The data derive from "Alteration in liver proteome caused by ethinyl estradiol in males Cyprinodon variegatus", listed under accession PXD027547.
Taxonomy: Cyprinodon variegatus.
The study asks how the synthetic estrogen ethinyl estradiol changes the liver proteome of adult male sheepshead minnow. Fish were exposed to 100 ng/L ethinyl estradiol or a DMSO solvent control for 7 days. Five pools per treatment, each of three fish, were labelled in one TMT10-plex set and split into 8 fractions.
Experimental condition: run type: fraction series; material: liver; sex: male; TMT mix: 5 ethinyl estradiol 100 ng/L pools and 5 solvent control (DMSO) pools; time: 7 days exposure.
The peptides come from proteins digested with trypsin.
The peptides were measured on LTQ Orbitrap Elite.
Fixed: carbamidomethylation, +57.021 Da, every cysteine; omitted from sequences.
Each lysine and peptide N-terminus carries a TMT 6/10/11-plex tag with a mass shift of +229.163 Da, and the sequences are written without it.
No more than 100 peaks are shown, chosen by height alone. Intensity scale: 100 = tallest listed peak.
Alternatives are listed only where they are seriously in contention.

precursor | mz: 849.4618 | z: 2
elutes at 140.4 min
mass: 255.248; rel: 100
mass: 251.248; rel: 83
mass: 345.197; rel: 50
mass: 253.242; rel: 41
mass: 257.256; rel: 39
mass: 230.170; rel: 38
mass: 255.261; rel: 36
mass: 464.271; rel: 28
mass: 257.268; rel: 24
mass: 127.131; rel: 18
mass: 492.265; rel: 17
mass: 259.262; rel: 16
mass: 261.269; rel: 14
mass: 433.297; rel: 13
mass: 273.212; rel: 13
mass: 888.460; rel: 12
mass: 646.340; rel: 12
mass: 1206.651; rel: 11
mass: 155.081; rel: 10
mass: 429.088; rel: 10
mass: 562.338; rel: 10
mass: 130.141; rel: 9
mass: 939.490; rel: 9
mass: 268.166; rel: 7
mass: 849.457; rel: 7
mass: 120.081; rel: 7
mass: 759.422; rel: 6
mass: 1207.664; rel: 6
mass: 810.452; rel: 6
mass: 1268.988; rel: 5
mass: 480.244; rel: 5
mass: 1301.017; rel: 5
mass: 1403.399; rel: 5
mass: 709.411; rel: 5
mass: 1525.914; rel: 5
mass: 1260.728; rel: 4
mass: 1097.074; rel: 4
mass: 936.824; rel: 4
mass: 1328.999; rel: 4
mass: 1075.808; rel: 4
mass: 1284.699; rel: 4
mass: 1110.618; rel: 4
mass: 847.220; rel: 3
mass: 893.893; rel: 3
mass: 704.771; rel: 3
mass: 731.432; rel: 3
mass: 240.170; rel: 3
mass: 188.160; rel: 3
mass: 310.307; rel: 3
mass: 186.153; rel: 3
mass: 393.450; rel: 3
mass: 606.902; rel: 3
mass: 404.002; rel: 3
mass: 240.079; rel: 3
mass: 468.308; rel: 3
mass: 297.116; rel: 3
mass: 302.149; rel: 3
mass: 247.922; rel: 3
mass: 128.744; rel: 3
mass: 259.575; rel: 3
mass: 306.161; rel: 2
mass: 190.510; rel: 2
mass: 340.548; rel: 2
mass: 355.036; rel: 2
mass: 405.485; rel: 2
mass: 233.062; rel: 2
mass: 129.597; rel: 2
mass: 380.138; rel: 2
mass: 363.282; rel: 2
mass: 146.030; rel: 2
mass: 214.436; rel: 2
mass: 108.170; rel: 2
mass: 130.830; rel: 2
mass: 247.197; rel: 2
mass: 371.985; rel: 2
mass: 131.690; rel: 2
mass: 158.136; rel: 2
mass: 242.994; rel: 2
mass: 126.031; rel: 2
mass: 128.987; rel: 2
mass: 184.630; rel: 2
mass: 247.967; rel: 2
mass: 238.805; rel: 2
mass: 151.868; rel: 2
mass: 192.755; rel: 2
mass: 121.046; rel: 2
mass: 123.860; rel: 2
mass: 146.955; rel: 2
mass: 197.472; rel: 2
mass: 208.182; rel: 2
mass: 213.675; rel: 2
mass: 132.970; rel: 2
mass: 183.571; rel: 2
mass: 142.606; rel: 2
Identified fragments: y2 (433.297), y3 (562.338), y4 (709.411), y5 (810.452), y6 (939.490), y9 (1206.651), b1 (345.197), b2 (492.265), b4 (646.340), b5 (759.422), b6 (888.460), a2 (464.271), a5 (731.432), prec(2+) (849.457), internal PGI (268.166), internal FPG (302.149), Imm-F (120.081), tag ion (230.170), tag reporter (127.131), tag reporter (130.141), y9+i (1207.664)
Call: DFPGIETFEGK (confident, 99%)
Modifications: only the fixed ones | Calculated mass: 1696.9078 Da | Precursor mass error: +0.7 ppm | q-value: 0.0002 | Observed mass: 1696.909 Da